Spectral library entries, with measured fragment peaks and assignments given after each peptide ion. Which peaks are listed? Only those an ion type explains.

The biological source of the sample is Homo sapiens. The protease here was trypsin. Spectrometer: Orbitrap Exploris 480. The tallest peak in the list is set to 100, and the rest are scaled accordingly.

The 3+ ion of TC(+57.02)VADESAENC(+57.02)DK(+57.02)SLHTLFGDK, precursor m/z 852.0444
147.113  19 y1
234.091  22 a2
319.161  21 y3
332.109  75 internal DES
361.156  30 b3
466.229  34 y4
579.313  19 y5
680.360  28 y6
817.422  25 y7
860.903  16 y14++
896.421  28 y15++
939.935  48 y16++
995.451  22 y17-H2O++
1004.461  33 y17++
1017.546  22 y9
1052.964  21 y18-H2O++
1061.972  37 y18++
1088.485  33 y19-H2O++
1097.489  100 y19++
1138.016  16 y20-H2O++
1147.023  54 y20++
1202.651  18 y10
1591.748  17 y13
Chance of being right: 85%